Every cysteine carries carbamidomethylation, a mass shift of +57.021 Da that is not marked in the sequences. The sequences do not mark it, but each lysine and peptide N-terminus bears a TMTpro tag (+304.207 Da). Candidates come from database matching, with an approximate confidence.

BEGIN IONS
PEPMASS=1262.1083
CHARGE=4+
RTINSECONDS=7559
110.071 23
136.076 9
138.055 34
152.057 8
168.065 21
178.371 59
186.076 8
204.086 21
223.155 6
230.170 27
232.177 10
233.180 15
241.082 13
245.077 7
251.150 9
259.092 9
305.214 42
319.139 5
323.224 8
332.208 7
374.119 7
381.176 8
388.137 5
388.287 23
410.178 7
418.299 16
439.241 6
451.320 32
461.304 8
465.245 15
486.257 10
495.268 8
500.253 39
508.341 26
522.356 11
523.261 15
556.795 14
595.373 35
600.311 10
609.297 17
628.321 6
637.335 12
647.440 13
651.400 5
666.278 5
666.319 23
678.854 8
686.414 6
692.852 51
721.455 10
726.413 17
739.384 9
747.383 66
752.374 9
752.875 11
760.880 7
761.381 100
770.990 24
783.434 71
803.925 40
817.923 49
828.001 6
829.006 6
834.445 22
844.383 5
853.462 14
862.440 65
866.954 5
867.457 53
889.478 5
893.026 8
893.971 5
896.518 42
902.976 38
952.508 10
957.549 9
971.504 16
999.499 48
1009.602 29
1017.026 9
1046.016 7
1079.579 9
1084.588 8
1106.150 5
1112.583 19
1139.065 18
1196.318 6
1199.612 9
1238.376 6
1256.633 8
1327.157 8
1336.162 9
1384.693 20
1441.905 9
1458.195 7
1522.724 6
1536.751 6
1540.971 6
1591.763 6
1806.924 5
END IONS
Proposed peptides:
#1 CGSGPVHISGQHLVAVEEDAES[Phospho]EDEDEEDVKLLGMSGK (0.99)
Chemical formula: C191[13C]21H342N49[15N]6O79PS2 | Precursor mass error: -2.0 ppm | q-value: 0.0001 | Protein: Nucleophosmin (Npm1, Q61937) | Position in protein: 104-141 | Species: Mus musculus
Identified fragments: {"451.320": "y1 +K", "508.341": "y2 +G", "595.373": "y3 +S", "726.413": "y4 +M", "783.434": "y5 +G", "896.518": "y6 +L", "1009.602": "y7 +L", "1441.905": "y8 +K", "721.455": "y8++", "1540.971": "y9 +V", "770.990": "y9++", "893.026": "y11++ +ED", "957.549": "y12++ +E", "1079.579": "y14++ +ED", "465.245": "b1 +C", "609.297": "b3 +GS", "666.319": "b4 +G", "862.440": "b6 +PV", "999.499": "b7 +H", "500.253": "b7++", "1112.583": "b8 +I", "556.795": "b8++", "1199.612": "b9 +S", "600.311": "b9++", "1256.633": "b10 +G", "1384.693": "b11 +Q", "692.852": "b11++", "761.381": "b12++ +H", "817.923": "b13++ +L", "867.457": "b14++ +V", "902.976": "b15++ +A", "952.508": "b16++ +V", "1017.026": "b17++ +E", "1139.065": "b19++ +ED", "1336.162": "y19-H3PO4++", "1458.195": "y21-H3PO4++", "1522.724": "y22-H3PO4++", "752.374": "b12-H2O++", "893.971": "b15-H2O++", "834.445": "a6", "971.504": "a7", "1084.588": "a8", "223.155": "internal HI-CO", "241.082": "internal EE-H2O", "245.077": "internal ED", "251.150": "internal HI", "259.092": "internal EE", "374.119": "internal EED", "410.178": "internal SGQH", "110.071": "imm(H)", "305.214": "whole tag", "752.875": "b12-H2O++ iso1"}

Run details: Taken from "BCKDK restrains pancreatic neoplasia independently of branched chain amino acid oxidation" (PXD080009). Species of origin: Mus musculus. Recorded for this sample: material: pancreas tissue; extract: phosphopeptide enrichment (Fe-NTA). Proteolysis was carried out with trypsin. The mass spectrometer used was Orbitrap Fusion Lumos, with HCD as the fragmentation method.